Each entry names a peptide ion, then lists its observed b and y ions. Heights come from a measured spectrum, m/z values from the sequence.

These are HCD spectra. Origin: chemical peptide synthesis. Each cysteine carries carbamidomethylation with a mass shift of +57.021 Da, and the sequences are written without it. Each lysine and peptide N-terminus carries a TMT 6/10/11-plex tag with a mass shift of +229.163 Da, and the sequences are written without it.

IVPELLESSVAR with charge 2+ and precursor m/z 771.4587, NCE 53
175.119 / 73 "y1", 246.156 / 13 "y2", 343.254 / 100 "b1", 345.224 / 5 "y3", 432.257 / 4 "y4",
442.323 / 39 "b2", 502.275 / 1 "y9(2+)", 519.289 / 10 "y5", 648.331 / 2 "y6", 668.418 / 25 "b4",
761.415 / 1 "y7", 781.502 / 10 "b5", 874.499 / 3 "y8", 1100.595 / 2 "y10"

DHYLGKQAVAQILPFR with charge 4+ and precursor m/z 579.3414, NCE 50
175.119 / 35 "y1", 210.124 / 2 "y3(2+)", 241.632 / 18 "b2(2+)", 322.187 / 5 "y2", 323.163 / 17 "b3(2+)",
345.197 / 62 "b1", 379.705 / 4 "b4(2+)", 391.566 / 9 "b6(3+)", 408.216 / 3 "b5(2+)", 419.240 / 34 "y3",
434.252 / 9 "b7(3+)", 457.931 / 2 "b8(3+)", 482.256 / 100 "b2", 532.324 / 17 "y4", 557.349 / 2 "y13(3+)",
586.845 / 14 "b6(2+)", 645.319 / 16 "b3", 650.874 / 11 "b7(2+)", 686.393 / 5 "b8(2+)", 735.927 / 4 "b9(2+)",
758.403 / 3 "b4", 771.446 / 2 "b10(2+)", 773.467 / 4 "y6", 815.425 / 2 "b5", 844.504 / 6 "y7",
943.572 / 2 "y8"

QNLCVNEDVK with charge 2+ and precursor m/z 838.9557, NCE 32
358.229 / 39 "b1", 376.276 / 45 "y1", 472.272 / 31 "b2", 475.344 / 100 "y2", 585.356 / 27 "b3",
590.371 / 18 "y3", 719.414 / 10 "y4", 745.386 / 30 "b4", 833.457 / 27 "y5", 844.455 / 20 "b5",
932.525 / 15 "y6", 958.498 / 10 "b6", 1087.540 / 10 "b7", 1092.556 / 21 "y7", 1202.567 / 51 "b8",
1205.640 / 9 "y8", 1301.636 / 12 "b9", 1319.683 / 20 "y9"

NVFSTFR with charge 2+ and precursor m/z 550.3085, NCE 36
175.119 / 100 "y1", 322.187 / 12 "y2", 344.213 / 50 "b1", 423.235 / 6 "y3", 443.282 / 66 "b2",
510.267 / 13 "y4", 590.350 / 49 "b3", 657.336 / 28 "y5", 677.382 / 48 "b4", 756.404 / 28 "y6",
778.430 / 56 "b5", 925.498 / 20 "b6"